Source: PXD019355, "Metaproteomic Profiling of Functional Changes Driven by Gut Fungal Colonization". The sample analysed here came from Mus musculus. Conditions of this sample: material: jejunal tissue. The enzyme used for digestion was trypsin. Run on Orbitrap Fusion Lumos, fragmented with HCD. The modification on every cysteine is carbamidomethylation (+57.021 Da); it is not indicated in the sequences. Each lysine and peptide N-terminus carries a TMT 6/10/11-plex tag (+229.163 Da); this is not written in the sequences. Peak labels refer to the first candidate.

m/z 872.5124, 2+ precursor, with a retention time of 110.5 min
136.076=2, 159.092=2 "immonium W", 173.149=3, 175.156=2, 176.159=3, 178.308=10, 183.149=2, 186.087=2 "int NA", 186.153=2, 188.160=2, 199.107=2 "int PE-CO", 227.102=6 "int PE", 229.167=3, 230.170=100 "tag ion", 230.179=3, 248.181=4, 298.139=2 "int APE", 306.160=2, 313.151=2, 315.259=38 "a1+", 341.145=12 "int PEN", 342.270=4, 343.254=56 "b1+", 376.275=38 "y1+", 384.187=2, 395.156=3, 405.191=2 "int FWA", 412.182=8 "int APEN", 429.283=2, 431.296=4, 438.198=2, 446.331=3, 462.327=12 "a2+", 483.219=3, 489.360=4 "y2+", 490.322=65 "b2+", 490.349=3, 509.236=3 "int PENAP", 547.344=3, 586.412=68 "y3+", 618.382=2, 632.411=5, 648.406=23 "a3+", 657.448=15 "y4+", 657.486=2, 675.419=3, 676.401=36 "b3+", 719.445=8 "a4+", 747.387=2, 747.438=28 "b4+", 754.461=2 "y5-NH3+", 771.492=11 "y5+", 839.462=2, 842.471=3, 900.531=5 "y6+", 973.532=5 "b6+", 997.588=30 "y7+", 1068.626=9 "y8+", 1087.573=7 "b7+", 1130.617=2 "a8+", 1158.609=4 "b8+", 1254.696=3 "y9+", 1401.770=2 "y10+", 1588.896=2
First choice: IFWAPENAPLK (prob. 99%)
Formula: C79[13C]8H132N16[15N]2O19; Theoretical neutral mass: 1743.0125 Da; Matched intensity: 87%; Cleavages seen: 10 of 10; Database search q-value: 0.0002; Source protein: Cofilin-1 (Cfl1, P18760); Protein's organism: Mus musculus; Measured neutral mass: 1743.010 Da; Peptide ends: one end was not made by the enzyme